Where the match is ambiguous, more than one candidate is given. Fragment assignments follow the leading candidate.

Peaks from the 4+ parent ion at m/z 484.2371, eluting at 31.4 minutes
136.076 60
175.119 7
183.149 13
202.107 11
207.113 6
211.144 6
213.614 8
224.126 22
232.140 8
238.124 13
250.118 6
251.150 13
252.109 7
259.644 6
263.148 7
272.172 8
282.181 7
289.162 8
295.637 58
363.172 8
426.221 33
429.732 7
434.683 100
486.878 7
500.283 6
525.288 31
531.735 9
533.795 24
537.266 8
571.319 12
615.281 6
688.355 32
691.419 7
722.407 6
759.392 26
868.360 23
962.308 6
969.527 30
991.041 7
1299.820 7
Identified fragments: 175.119 y1, 289.162 y2, 426.221 y3, 213.614 y3²⁺, 525.288 y4, 263.148 y4²⁺, 688.355 y5, 759.392 y6, 969.527 y8, 533.795 y9²⁺, 251.150 b2, 238.124 b4²⁺, 295.637 b5²⁺, 868.360 b7, 434.683 b7²⁺, 531.735 b9²⁺, 183.149 PL-CO internal, 211.144 PL internal, 252.109 HN internal, 282.181 PLA internal, 136.076 imm(Y)
Call: HLSHDYDPPLAYVHNR
Probability correct: 0.99
PTMs: none
Molecular formula: C87H124N26O25
Calculated monoisotopic mass: 1932.9231 Da
Precursor mass error: -2.0 ppm
Cleavages seen: 12 of 15
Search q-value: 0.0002
Protein match: Chaperone protein HtpG (htpG, A0A2K8U5H4)
Protein positions: 269-284
Measured neutral mass: 1932.919 Da
Order not shown by the fragments: H1-L2, S3-H4, Y6-D7

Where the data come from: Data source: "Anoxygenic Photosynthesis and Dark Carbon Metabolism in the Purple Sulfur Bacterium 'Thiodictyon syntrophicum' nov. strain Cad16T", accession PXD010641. The sample comes from Candidatus Thiodictyon syntrophicum str. Cad16. Protease: trypsin. Acquired on Q Exactive with HCD.